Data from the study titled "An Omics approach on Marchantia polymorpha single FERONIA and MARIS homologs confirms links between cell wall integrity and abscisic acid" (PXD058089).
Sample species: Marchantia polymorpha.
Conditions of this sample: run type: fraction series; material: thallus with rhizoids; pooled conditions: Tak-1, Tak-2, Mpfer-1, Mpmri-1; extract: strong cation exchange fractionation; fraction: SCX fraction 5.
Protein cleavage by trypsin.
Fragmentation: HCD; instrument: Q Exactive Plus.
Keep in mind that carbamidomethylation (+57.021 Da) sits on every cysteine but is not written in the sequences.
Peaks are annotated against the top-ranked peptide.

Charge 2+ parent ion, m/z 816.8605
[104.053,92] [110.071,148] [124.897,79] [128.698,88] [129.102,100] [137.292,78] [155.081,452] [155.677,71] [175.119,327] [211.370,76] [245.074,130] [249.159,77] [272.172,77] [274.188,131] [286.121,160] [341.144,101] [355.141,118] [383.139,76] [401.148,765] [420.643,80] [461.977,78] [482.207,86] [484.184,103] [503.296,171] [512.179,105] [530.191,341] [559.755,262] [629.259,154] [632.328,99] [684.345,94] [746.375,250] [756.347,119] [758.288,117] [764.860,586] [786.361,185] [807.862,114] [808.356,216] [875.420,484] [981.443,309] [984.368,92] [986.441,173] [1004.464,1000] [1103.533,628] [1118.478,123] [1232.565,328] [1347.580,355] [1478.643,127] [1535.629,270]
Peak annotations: [(175.119, "y1"), (274.188, "y2"), (503.296, "y4"), (632.328, "y5"), (746.375, "y6"), (875.420, "y7"), (1004.464, "y8"), (1103.533, "y9"), (1232.565, "y10"), (1478.643, "y12"), (155.081, "b2"), (286.121, "b3"), (401.148, "b4"), (530.191, "b5"), (629.259, "b6"), (986.441, "y8-H2O"), (383.139, "b4-H2O"), (512.179, "b5-H2O"), (984.368, "b9-NH3"), (807.862, "precursor-H2O++"), (808.356, "precursor-NH3++"), (245.074, "internal DE"), (104.053, "M immonium")]
Sequence: PGMDEVEENETQVR
Match confidence: 0.99
Modified residues: none
Formula: C65H105N19O28S
Theoretical neutral mass: 1631.7097 Da
Mass error: -2.0 ppm
Matched intensity: 63%
Cleavages seen: 11 of 13
Order not shown by the fragments: P1-G2, T11-Q12